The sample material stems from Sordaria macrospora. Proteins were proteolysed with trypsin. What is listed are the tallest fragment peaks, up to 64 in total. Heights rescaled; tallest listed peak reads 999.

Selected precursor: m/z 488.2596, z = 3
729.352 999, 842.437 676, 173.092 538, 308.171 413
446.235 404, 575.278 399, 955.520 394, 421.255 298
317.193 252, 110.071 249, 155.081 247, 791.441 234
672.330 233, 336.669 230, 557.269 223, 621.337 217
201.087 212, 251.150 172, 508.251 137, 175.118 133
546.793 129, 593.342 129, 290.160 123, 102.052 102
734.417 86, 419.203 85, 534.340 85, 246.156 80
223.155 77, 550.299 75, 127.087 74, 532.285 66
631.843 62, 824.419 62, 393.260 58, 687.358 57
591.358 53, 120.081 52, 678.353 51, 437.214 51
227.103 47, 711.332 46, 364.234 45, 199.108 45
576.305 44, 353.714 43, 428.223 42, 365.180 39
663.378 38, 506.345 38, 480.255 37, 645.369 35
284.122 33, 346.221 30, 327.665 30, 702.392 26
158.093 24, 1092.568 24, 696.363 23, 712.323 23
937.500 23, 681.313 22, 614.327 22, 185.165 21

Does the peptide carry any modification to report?
No.

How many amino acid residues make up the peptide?
A total of 14 residues.

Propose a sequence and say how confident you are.
AEGIHLIGPEEAAR
Posterior probability: 0.99

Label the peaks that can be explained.
y1 (175.118); y2 (246.156); y3 (317.193); y4 (446.235); y5 (575.278); y6 (672.330); y6²⁺ (336.669); y7 (729.352); y7²⁺ (365.180); y8 (842.437); y9 (955.520); y10²⁺ (546.793); y12²⁺ (631.843); y13²⁺ (696.363); b2 (201.087); b5 (508.251); b6 (621.337); b7 (734.417); b8 (791.441); y1-NH3 (158.093); y4-H2O (428.223); y5-H2O (557.269); y6-H2O²⁺ (327.665); y7-NH3 (712.323); y8-H2O (824.419); y13-H2O²⁺ (687.358); a2 (173.092); a5 (480.255); a6 (593.342); int(GP-CO) (127.087); int(GP) (155.081); int(PE-CO) (199.108); int(IH-CO) (223.155); int(PE) (227.103); int(IH) (251.150); int(GPE) (284.122); int(GIH) (308.171); int(IHL) (364.234); int(GIHL) (421.255); int(EGIH) (437.214); imm H (110.071)

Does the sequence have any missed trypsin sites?
Missed sites: 0.

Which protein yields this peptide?
SCD domain-containing protein (SMACR_03947, A0A8S8ZYE5), residues 689 to 702.

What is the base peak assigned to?
m/z 729.352, ion y7, the last 7 residues (GPEEAAR), charge 1+.